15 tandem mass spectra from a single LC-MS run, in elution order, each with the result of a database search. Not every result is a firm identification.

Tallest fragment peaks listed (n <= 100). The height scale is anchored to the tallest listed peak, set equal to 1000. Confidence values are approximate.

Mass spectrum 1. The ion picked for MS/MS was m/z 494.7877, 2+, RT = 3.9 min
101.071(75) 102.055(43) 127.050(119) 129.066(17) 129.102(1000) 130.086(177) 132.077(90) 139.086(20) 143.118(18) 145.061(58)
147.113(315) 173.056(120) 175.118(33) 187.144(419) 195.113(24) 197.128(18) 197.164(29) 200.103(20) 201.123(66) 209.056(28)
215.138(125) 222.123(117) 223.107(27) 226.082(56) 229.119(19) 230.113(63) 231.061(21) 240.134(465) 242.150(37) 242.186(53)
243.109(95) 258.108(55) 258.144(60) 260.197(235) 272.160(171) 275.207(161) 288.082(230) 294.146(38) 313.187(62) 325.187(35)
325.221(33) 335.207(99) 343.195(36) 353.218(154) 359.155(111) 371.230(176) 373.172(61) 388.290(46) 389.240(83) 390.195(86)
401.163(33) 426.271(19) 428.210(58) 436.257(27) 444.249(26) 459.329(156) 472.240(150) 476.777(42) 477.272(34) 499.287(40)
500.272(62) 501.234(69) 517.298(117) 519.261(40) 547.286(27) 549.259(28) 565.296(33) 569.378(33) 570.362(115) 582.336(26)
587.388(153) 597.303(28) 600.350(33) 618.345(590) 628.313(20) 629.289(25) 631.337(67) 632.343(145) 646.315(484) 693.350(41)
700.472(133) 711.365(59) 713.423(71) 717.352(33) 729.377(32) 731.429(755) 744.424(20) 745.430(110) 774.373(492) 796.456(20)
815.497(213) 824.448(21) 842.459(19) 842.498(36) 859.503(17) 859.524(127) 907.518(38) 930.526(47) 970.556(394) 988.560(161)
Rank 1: EKLTQELK
Match confidence: fairly confident
Next best: EKITQEIK [doubtful]
Precursor neutral mass: 987.561 Da
Fragment matches for the first candidate: {"y1-18": 129.10, "y6": 731.43, "y5": 618.35, "b2-18": 240.13, "y1": 147.11, "y2": 260.20, "y1-17": 130.09, "b3": 371.23, "precursor": 988.56, "b3-18": 353.22, "int. LTQE": 472.24, "y7": 859.52, "y4": 517.30, "int. TQE": 359.16, "y3": 389.24, "immonium Q": 101.07, "y6-18": 713.42, "y4-17": 500.27, "b2": 258.14, "b6-18": 711.37, "y2-18": 242.19, "a1": 102.06, "y4-18": 499.29, "y7-17": 842.50, "int. LTQ": 343.20, "int. LTQ-18": 325.19, "b6": 729.38, "b7-18": 824.45, "b7": 842.46}

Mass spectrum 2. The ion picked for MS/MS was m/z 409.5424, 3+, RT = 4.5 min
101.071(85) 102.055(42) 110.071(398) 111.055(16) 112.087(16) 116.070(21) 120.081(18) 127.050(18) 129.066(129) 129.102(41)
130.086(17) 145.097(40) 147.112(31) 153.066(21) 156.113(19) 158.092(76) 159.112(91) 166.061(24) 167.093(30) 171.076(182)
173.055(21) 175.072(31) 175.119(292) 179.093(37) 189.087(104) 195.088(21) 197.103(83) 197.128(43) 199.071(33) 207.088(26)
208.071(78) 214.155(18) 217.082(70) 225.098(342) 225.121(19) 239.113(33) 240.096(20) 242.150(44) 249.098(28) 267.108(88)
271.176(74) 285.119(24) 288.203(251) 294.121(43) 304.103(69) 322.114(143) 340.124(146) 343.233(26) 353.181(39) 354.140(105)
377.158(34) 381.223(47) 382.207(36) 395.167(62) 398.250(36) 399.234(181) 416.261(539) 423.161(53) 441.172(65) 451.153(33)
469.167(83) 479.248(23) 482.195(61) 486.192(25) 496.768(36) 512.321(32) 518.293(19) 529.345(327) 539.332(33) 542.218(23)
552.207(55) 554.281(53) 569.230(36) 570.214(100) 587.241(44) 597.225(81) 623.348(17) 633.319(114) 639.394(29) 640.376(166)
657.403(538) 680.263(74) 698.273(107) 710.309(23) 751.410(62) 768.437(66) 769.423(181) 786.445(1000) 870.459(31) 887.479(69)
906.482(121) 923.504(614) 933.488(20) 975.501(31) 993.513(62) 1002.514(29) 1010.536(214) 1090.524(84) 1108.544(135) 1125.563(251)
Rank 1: no peptide assigned
Precursor neutral mass: 1225.605 Da

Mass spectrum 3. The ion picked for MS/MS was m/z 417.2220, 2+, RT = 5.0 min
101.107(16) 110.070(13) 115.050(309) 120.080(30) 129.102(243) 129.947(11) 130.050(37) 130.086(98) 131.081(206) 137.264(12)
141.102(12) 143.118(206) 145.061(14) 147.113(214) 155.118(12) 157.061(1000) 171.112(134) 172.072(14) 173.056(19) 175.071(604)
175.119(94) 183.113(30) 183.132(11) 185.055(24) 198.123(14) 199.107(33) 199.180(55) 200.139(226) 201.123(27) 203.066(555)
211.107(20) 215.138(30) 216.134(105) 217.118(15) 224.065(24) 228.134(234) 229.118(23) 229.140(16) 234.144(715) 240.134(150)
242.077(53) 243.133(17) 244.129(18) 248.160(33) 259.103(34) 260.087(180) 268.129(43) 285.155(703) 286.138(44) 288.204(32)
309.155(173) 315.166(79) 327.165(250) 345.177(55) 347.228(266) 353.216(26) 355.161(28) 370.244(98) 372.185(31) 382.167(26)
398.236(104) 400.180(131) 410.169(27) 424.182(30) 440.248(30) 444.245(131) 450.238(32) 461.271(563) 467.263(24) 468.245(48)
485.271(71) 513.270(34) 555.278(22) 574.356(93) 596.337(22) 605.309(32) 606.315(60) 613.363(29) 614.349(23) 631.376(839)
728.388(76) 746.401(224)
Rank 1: NILGSDSK
Match confidence: doubtful
Next best: NLLGSDSK [doubtful]
Precursor neutral mass: 832.429 Da
Fragment matches for the first candidate: {"y2": 234.14, "y1-18": 129.10, "b2": 228.13, "a2": 200.14, "y1": 147.11, "y2-18": 216.13, "b4": 398.24, "y1-17": 130.09, "a4": 370.24, "b5": 485.27, "b5-17": 468.25, "b5-18": 467.26, "b2-17": 211.11, "immonium K": 101.11, "y2-17": 217.12}

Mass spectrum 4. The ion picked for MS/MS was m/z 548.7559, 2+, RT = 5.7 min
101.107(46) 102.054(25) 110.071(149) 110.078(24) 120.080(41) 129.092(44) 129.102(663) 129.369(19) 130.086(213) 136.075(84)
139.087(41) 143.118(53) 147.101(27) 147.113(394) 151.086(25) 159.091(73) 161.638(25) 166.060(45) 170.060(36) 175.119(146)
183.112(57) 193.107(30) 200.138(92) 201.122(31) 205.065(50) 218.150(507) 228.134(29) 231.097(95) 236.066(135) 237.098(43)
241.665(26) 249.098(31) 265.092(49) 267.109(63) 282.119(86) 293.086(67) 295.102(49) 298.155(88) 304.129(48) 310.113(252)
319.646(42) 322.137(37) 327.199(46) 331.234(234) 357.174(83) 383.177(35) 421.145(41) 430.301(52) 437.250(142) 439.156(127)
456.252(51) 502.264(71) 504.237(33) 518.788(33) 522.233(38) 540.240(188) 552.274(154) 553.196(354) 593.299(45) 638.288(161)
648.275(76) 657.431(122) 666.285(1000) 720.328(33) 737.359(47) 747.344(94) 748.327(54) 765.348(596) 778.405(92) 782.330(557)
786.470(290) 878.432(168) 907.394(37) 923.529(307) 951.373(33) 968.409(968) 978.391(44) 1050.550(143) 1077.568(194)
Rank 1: KWDDDYVR
Match confidence: fairly confident
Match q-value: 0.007 | Precursor neutral mass: 1095.497 Da
Fragment matches: {"y7": 968.41, "y6": 782.33, "precursor-17^2": 540.24, "y4": 552.27, "y1": 175.12, "y3": 437.25, "b2-17": 298.16, "immonium Y": 136.08, "immonium W": 159.09, "a1": 101.11, "y7-17": 951.37}

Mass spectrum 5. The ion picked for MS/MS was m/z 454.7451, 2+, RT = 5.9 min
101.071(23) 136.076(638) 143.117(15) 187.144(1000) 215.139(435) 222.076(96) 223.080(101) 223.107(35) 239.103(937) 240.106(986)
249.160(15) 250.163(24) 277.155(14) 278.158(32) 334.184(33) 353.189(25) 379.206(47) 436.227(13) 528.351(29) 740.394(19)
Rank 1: unassigned
Precursor neutral mass: 907.476 Da

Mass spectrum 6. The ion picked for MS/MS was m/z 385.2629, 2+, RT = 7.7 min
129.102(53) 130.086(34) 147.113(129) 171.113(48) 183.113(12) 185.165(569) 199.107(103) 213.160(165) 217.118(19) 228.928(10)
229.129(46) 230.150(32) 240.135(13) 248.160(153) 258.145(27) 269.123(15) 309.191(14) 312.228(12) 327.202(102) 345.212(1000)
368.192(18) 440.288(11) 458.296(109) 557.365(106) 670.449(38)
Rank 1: IVVPLTK
Match confidence: leaning
Precursor neutral mass: 768.511 Da
Fragment matches: {"a2": 185.17, "b2": 213.16, "y2": 248.16, "y1": 147.11, "y4": 458.30, "y5": 557.37, "y1-18": 129.10, "y1-17": 130.09, "y2-18": 230.15, "b3": 312.23, "y4-18": 440.29}

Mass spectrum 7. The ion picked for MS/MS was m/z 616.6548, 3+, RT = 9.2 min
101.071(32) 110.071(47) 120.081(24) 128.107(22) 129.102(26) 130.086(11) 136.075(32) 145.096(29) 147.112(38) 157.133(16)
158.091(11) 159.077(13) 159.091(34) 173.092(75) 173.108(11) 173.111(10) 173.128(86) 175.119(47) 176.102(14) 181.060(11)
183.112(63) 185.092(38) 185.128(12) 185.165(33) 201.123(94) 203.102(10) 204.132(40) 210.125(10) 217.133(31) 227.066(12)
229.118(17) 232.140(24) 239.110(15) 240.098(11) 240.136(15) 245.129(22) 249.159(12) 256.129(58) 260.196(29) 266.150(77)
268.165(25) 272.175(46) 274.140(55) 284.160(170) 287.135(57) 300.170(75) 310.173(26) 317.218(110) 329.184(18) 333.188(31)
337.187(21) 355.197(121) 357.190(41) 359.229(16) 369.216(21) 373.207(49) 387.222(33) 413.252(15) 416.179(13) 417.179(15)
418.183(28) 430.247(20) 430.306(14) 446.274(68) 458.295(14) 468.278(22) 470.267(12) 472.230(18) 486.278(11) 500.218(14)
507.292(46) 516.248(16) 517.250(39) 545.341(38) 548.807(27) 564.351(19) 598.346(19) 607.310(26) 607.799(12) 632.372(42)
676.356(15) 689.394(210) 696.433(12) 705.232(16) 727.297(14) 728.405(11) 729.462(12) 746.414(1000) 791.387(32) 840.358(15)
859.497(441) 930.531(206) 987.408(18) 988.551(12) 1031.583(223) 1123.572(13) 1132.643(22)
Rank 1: unknown
Precursor neutral mass: 1846.943 Da

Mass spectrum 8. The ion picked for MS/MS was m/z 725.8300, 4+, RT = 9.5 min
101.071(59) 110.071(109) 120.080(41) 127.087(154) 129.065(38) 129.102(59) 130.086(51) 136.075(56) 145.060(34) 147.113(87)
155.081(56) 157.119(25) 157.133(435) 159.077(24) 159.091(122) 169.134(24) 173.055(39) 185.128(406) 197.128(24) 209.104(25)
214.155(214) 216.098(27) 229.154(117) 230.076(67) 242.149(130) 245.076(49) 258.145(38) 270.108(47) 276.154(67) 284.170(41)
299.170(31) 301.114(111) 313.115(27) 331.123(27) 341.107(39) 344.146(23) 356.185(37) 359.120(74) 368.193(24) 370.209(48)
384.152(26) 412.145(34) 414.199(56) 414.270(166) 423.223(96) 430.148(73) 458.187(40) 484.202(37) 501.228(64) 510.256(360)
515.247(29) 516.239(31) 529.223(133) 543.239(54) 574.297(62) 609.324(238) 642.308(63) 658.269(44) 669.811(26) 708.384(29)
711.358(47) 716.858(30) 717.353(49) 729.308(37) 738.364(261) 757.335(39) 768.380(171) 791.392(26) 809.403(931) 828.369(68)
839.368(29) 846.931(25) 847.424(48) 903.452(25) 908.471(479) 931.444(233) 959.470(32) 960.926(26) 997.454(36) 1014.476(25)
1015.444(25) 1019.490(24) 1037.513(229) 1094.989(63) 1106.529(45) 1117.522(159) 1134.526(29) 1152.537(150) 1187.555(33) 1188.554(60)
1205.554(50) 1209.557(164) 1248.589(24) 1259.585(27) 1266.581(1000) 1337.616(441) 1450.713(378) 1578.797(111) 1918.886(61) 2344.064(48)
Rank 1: no confident match
Precursor neutral mass: 2899.291 Da

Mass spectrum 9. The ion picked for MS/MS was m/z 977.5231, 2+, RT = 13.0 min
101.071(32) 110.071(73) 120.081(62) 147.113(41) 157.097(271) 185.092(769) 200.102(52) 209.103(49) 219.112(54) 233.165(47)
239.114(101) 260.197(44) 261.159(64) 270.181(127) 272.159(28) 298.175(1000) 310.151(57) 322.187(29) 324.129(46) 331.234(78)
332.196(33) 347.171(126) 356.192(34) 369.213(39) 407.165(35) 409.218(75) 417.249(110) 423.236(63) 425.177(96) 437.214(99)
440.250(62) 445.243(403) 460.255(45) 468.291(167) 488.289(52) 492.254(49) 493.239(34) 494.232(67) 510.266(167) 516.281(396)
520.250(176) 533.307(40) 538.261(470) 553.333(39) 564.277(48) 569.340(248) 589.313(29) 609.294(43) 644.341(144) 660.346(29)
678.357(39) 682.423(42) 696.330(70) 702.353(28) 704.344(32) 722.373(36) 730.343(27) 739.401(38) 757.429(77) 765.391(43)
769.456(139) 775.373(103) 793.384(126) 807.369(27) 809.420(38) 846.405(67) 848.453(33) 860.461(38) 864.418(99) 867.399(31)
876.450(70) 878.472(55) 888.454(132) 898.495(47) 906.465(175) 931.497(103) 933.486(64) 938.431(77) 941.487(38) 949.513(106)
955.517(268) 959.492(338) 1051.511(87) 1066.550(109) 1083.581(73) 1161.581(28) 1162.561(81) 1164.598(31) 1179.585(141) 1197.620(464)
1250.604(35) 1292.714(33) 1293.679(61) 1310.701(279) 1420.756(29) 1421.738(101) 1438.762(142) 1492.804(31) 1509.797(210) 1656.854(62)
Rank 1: no peptide assigned
Precursor neutral mass: 1953.032 Da

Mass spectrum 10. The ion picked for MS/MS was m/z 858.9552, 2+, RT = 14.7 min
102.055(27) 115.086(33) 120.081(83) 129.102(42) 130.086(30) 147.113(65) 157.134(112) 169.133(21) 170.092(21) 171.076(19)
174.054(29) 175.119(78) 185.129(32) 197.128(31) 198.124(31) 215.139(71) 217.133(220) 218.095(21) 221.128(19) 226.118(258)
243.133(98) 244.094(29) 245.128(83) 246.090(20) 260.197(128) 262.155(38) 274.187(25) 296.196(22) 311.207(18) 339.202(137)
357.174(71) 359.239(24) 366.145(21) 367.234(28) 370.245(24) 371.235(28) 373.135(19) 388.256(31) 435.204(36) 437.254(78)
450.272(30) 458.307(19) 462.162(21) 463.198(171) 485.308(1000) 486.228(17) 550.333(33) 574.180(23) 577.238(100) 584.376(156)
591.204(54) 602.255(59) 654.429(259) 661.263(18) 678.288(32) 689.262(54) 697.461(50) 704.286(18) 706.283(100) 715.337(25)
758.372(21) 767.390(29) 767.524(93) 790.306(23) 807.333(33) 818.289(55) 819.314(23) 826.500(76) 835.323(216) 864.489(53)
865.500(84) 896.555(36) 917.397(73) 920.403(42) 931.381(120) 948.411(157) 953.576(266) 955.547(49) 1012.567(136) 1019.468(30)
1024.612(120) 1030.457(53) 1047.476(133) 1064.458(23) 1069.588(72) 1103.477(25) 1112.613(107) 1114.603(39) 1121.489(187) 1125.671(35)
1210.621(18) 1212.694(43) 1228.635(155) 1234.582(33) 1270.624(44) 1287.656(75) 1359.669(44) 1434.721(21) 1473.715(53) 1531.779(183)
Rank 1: no reliable match
Precursor neutral mass: 1715.896 Da

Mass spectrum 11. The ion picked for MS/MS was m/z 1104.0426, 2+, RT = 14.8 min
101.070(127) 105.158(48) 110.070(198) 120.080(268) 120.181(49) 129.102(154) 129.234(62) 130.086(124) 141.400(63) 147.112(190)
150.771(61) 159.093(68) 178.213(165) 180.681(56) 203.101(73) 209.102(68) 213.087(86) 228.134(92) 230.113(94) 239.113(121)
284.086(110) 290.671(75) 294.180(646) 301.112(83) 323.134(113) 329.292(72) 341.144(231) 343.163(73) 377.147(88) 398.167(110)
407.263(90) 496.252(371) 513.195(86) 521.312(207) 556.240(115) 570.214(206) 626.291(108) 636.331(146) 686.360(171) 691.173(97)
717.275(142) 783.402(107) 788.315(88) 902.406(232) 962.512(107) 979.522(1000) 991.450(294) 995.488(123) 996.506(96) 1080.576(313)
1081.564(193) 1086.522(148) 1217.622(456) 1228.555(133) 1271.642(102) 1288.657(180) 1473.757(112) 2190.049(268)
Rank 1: no reliable match
Precursor neutral mass: 2206.071 Da

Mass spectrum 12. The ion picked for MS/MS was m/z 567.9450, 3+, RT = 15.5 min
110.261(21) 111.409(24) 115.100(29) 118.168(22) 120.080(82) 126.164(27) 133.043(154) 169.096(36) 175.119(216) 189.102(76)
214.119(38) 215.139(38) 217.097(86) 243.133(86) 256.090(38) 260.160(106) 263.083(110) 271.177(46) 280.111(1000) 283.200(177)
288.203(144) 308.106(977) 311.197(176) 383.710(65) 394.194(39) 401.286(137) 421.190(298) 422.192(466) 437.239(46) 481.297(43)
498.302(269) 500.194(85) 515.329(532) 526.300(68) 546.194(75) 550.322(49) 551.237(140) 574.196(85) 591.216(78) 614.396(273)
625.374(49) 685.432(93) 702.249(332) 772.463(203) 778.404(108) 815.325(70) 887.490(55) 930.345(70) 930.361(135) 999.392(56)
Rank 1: unknown
Precursor neutral mass: 1700.813 Da

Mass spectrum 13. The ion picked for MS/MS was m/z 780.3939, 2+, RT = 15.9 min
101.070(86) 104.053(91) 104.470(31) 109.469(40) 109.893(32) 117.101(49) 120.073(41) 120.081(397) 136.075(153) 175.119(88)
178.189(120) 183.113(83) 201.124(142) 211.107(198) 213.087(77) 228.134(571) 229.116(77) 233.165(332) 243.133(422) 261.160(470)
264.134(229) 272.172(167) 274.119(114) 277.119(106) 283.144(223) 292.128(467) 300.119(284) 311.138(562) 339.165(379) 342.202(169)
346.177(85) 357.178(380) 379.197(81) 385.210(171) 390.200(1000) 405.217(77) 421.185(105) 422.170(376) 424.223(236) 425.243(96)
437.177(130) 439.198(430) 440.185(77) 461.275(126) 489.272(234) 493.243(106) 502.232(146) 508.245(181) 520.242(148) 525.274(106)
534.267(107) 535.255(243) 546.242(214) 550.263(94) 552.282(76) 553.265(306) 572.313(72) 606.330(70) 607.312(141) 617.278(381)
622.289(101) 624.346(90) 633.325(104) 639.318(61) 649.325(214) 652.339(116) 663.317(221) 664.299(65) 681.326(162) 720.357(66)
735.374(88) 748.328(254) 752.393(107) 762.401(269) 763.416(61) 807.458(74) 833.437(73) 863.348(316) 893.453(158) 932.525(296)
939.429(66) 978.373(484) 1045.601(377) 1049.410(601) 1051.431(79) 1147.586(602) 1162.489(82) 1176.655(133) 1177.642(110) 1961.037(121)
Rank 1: unidentified
Precursor neutral mass: 1558.773 Da

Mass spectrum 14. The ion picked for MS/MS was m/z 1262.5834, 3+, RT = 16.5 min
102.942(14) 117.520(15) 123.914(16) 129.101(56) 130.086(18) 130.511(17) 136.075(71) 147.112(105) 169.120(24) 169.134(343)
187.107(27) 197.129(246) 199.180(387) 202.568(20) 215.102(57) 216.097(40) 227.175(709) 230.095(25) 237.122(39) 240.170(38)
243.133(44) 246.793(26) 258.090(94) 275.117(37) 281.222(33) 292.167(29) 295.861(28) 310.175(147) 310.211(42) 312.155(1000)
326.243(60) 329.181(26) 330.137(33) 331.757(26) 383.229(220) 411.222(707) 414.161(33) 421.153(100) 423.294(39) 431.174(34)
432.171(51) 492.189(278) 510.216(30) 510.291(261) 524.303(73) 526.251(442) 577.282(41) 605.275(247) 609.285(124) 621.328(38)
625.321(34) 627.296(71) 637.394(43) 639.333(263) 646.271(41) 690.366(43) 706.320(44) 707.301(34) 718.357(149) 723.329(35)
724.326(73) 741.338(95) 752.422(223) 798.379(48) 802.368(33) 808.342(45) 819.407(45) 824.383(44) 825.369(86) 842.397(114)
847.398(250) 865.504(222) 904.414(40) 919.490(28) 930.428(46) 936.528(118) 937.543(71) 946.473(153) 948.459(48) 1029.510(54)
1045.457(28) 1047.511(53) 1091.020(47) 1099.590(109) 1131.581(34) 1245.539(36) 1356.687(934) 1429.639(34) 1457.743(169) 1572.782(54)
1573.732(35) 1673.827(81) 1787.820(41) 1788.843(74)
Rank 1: none found
Precursor neutral mass: 3784.728 Da

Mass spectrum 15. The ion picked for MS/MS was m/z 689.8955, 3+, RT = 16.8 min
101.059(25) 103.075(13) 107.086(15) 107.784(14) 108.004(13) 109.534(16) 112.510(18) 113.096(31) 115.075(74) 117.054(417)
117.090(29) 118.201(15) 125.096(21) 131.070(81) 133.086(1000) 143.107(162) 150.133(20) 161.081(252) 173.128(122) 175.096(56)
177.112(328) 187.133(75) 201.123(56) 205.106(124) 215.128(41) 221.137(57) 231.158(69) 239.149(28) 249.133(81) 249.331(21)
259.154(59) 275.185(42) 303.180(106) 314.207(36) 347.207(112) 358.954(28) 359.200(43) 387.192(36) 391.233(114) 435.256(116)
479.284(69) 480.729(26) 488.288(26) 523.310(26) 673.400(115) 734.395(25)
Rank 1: no reliable match
Precursor neutral mass: 2066.665 Da

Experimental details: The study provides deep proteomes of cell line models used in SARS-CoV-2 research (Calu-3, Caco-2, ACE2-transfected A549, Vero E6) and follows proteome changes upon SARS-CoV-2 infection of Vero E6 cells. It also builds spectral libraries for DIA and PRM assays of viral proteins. Recorded for this sample: material: cells. Protease: trypsin. Instrument: Orbitrap Fusion Lumos.